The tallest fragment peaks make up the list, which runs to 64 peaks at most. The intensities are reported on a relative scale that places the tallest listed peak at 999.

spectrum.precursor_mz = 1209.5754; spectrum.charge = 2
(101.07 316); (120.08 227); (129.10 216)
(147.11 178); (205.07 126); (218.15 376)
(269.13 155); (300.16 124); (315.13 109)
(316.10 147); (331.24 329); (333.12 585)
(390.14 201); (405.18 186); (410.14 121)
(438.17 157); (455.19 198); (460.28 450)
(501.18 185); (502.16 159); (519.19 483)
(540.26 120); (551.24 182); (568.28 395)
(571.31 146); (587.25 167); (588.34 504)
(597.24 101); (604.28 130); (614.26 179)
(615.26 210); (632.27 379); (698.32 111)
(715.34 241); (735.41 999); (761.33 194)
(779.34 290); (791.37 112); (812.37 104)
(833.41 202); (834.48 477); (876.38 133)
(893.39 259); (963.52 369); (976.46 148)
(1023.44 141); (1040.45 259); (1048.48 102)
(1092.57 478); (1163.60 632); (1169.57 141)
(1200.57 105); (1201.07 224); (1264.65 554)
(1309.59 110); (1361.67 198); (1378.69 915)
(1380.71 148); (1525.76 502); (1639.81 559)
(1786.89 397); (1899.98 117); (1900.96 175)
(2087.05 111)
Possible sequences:
1. M[+15.9949]GQGELFNFNTAEEVFQEIAK, 99%
Mods: oxidation on M1 | Chemical formula: C107H160N26O36S | Calculated mass: 2417.1209 Da | Precursor error: +6.3 ppm | Backbone bonds with an ion: 19 of 20 | Protein: F420-dependent formate dehydrogenase 1 subunit alpha (fdhA1, Q6LXQ1) | Organism: Methanococcus maripaludis | Measured neutral mass: 2417.136 Da | Order not shown by the fragments: M1-G2
Matched peaks:
(101.07 316) (imm. Q); (120.08 227) (imm. F); (129.10 216) (y1-H2O)
(147.11 178) (y1); (205.07 126) (b2); (218.15 376) (y2)
(269.13 155) (b3-CH4SO); (300.16 124) (GEL internal); (315.13 109) (?)
(316.10 147) (b3-NH3); (331.24 329) (y3); (333.12 585) (b3)
(390.14 201) (b4); (405.18 186) (FQE internal); (410.14 121) (?)
(438.17 157) (?); (455.19 198) (?); (460.28 450) (y4)
(501.18 185) (b5-H2O); (502.16 159) (b5-NH3); (519.19 483) (b5)
(540.26 120) (?); (551.24 182) (?); (568.28 395) (b6-CH4SO)
(571.31 146) (y5-NH3); (587.25 167) (?); (588.34 504) (y5)
(597.24 101) (?); (604.28 130) (a6); (614.26 179) (b6-H2O)
(615.26 210) (?); (632.27 379) (b6); (698.32 111) (?)
(715.34 241) (b7-CH4SO); (735.41 999) (y6); (761.33 194) (b7-H2O)
(779.34 290) (b7); (791.37 112) (?); (812.37 104) (?)
(833.41 202) (?); (834.48 477) (y7); (876.38 133) (?)
(893.39 259) (b8); (963.52 369) (y8); (976.46 148) (b9-CH4SO)
(1023.44 141) (b9-NH3); (1040.45 259) (b9); (1048.48 102) (?)
(1092.57 478) (y9); (1163.60 632) (y10); (1169.57 141) (?)
(1200.57 105) (parent-H2O²⁺); (1201.07 224) (parent-NH3²⁺); (1264.65 554) (y11)
(1309.59 110) (?); (1361.67 198) (y12-NH3); (1378.69 915) (y12)
(1380.71 148) (?); (1525.76 502) (y13); (1639.81 559) (y14)
(1786.89 397) (y15); (1899.98 117) (y16); (1900.96 175) (?)
(2087.05 111) (?)

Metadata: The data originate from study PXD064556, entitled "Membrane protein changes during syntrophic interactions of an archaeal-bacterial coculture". The study covers Nitratidesulfovibrio vulgaris str. Hildenborough and Methanococcus maripaludis S2. Recorded for this sample: material: whole cells; medium: CCMA medium, anaerobic, 37 °C; time: stationary phase. Digest: trypsin. The instrument in this experiment was Orbitrap Exploris 480; ions were fragmented by HCD.